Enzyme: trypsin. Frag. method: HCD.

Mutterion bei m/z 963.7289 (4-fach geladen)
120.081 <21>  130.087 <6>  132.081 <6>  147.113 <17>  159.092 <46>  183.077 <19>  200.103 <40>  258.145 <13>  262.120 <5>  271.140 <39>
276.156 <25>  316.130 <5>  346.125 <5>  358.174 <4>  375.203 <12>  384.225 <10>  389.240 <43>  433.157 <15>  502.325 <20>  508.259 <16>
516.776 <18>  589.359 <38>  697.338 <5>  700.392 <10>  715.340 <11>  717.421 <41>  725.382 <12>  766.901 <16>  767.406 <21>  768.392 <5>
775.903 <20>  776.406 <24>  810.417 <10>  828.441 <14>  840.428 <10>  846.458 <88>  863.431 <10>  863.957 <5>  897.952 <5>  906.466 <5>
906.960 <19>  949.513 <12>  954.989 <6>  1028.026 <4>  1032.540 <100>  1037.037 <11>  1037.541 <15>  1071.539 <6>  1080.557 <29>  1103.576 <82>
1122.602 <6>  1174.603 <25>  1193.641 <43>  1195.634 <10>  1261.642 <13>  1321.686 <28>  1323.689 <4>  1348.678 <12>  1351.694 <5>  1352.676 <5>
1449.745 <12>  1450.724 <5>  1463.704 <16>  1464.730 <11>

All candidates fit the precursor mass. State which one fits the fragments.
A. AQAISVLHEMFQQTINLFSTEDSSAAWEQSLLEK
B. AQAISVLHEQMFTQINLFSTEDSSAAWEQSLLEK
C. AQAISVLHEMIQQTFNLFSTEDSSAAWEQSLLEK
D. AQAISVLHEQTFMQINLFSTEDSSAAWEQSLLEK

Result: C, AQAISVLHEMIQQTFNLFSTEDSSAAWEQSLLEK. Counting the matched b and y ions gives 20 for A, 19 for B, 25 for C and 19 for D.

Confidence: 99%
What each peak is:
  147.113 y1
  276.156 y2
  389.240 y3
  502.325 y4
  589.359 y5
  717.421 y6
  846.458 y7
  1032.540 y8
  516.776 y8^2
  1103.576 y9
  1174.603 y10
  1261.642 y11
  1348.678 y12
  1463.704 y13
  200.103 b2
  271.140 b3
  384.225 b4
  949.513 b9
  1080.557 b10
  1193.641 b11
  1321.686 b12
  1449.745 b13
  725.382 b13^2
  775.903 b14^2
  906.466 b16^2
  130.087 y1-NH3
  258.145 y2-H2O
  700.392 y6-NH3
  828.441 y7-H2O
  508.259 y8-NH3^2
  183.077 b2-NH3
  766.901 b14-H2O^2
  840.428 b15-H2O^2
  897.952 b16-NH3^2
  1028.026 b18-NH3^2
  1071.539 b19-NH3^2
  262.120 internal FN
  316.130 internal WE
  346.125 internal TED
  358.174 internal QQT
  375.203 internal FNL
  433.157 internal STED
  120.081 imm(F)
  159.092 imm(W)
  767.406 b14-H2O^2 13C
  776.406 b14^2 13C